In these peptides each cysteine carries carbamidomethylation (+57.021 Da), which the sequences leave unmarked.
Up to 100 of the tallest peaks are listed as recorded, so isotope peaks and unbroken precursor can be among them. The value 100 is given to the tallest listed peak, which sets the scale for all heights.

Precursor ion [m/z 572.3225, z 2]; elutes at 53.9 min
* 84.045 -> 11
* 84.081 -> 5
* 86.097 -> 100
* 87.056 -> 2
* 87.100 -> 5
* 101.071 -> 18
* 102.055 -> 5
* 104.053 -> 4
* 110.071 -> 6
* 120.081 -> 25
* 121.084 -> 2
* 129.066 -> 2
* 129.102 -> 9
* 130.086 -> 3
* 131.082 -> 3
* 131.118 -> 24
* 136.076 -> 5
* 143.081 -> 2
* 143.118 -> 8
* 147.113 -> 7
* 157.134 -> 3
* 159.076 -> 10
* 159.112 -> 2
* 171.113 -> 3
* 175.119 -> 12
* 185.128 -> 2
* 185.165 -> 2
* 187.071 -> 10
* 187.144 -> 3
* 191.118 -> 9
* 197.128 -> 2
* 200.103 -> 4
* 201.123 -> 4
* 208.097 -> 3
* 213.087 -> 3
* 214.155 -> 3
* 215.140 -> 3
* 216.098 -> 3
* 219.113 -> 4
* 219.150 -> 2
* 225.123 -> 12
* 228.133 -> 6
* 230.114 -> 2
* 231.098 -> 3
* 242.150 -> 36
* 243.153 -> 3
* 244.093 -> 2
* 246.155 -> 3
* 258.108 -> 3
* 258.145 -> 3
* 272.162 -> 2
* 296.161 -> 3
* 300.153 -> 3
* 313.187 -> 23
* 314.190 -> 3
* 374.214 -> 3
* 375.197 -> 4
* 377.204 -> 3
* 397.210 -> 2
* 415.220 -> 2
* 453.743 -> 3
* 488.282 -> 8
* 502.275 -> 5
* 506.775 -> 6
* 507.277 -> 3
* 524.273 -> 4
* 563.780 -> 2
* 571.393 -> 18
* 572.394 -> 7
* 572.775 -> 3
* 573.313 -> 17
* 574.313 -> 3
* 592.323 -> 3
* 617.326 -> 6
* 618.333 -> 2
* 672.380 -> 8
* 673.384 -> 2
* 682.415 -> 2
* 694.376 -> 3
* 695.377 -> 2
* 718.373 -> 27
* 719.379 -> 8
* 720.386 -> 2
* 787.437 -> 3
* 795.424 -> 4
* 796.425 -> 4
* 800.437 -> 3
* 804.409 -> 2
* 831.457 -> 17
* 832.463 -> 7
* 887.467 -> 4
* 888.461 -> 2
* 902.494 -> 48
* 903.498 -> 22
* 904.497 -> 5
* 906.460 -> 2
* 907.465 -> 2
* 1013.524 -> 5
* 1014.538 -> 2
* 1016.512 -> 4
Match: LQAITEIAER (prob. 99%)
Mods: none
Elemental formula: C49H86N14O17
Mass error: +0.8 ppm
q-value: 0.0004
Protein match: Uncharacterized protein (GL50803_0014895, A8B7S6)
Position in protein: 338-347
Measured neutral mass: 1142.630 Da
Residues the ladder does not order: L1-Q2, A8-E9
Peaks accounted for:
86.097  immonium L/I
902.494  y_8
242.150  b_2
718.373  y_6
313.187  b_3
903.498  y_8 isotope
101.071  immonium Q
831.457  y_7
175.119  y_1
225.123  b_2-NH3
84.045  immonium E-H2O
488.282  y_4
719.379  y_6 isotope
832.463  y_7 isotope
506.775  y_9-H2O²⁺
617.326  y_5
87.100  immonium L/I isotope
1013.524  y_9-NH3
904.497  y_8 2nd isotope
102.055  immonium E
200.103  internal QA
375.197  y_3
215.140  internal IT
507.277  y_9-H2O²⁺ isotope
243.153  b_2 isotope
314.190  b_3 isotope
213.087  internal TE-H2O
187.144  internal IT-CO
157.134  internal AI-CO
296.161  b_3-NH3
231.098  internal TE
214.155  a_2
185.128  internal AI
720.386  y_6 2nd isotope
197.128  internal IT-H2O
415.220  internal AITE
618.333  y_5 isotope

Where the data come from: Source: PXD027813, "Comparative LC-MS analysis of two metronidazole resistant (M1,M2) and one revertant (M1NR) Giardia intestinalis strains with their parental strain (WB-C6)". Source species: Giardia lamblia ATCC 50803. Experimental condition: material: trophozoite cells; medium: TYI-S-33; strain: WB-C6; genotype: parental, metronidazole sensitive. Digestion: trypsin. Note that the data were acquired on Q Exactive Plus with HCD fragmentation.